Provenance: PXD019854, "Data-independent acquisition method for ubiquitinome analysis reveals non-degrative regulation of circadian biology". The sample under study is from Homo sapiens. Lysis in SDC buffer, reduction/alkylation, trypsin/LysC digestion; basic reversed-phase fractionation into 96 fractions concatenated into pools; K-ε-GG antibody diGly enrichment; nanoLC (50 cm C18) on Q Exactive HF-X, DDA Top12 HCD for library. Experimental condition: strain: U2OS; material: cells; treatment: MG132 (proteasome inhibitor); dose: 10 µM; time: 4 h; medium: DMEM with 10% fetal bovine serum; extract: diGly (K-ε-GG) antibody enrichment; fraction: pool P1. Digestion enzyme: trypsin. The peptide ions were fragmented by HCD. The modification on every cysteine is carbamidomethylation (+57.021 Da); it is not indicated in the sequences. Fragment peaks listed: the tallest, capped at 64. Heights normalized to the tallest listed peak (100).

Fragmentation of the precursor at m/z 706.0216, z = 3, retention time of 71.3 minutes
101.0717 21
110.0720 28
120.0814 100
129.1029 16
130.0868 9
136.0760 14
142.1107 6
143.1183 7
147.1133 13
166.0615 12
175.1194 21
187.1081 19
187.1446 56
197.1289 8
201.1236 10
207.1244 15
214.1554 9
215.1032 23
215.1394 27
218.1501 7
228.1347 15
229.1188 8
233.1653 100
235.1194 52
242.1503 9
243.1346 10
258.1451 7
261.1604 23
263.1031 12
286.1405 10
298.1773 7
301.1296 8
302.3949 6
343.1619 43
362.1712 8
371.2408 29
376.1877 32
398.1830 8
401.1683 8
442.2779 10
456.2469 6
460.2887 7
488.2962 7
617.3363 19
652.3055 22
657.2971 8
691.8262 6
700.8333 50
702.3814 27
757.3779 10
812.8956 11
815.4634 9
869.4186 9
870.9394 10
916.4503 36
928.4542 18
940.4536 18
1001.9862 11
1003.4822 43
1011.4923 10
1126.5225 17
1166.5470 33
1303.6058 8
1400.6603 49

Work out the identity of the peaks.
175.1194 y1 +R
488.2962 y3 +K[GG]A
617.3363 y4 +E
916.4503 y7 +PSD
1003.4822 y8 +S
1166.5470 y9 +Y
1303.6058 y10 +H
652.3055 y10++
1400.6603 y11 +P
700.8333 y11++
757.3779 y12++ +L
870.9394 y14++ +VQ
928.4542 y15++ +D
1001.9862 y16++ +F
261.1604 b2 +IF
376.1877 b3 +D
691.8262 y11-H2O++
812.8956 y13-NH3++
233.1653 a2
187.1081 internal-DV-CO
207.1244 internal-PH-CO
214.1554 internal-QL-CO
215.1032 internal-DV
228.1347 internal-VQ
235.1194 internal-PH
242.1503 internal-QL
263.1031 internal-FD
301.1296 internal-HY
343.1619 internal-DVQ
362.1712 internal-FDV
398.1830 internal-PHY
456.2469 internal-DVQL
101.0717 imm. Q
110.0720 imm. H
120.0814 imm. F
136.0760 imm. Y

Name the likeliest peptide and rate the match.
IFDVQLPHYSPSDEK[GG]AR, 0.99

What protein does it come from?
Prostacyclin synthase (PTGIS, Q16647), residues 107 to 123.

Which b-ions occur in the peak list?
b2 and b3.